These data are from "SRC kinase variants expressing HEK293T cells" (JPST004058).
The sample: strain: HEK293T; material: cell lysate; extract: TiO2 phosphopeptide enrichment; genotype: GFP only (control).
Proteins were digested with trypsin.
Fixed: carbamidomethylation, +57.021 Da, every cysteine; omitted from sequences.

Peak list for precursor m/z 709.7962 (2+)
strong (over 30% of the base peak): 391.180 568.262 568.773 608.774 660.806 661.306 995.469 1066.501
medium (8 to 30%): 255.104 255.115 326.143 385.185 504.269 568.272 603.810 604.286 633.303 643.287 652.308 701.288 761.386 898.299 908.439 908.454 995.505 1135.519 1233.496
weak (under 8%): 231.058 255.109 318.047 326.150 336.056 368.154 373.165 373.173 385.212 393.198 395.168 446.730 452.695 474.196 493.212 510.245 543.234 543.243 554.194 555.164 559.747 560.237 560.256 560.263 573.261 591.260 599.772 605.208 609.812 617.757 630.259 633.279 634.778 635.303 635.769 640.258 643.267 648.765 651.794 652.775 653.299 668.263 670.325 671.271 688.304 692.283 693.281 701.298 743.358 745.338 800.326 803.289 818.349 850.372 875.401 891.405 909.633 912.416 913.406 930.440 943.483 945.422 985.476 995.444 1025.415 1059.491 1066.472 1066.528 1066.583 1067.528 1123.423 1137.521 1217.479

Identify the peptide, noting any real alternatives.
NAS[+79.9663]ASFQELEDK (confidence 99%)

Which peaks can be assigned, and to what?
391.180 [y3], 504.269 [y4], 633.303 [y5], 908.439 [y7], 995.469 [y8], 1066.501 [y9], 1233.496 [y10], 652.775 [y11++], 373.173 [y3-H2O], 743.358 [y6-H2O], 891.405 [y7-NH3], 1135.519 [y10-H3PO4], 568.262 [y10-H3PO4++], 255.109 [b3-H3PO4], 336.056 [b3-NH3], 326.143 [b4-H3PO4], 560.237 [b6-H3PO4], 688.304 [b7-H3PO4], 898.299 [b8-NH3], 930.440 [b9-H3PO4], 1059.491 [b10-H3PO4], 660.806 [precursor-H3PO4++], 701.288 [precursor-NH3++], 661.306 [precursor-H3PO4++ M+1]

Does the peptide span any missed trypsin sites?
No missed cleavages.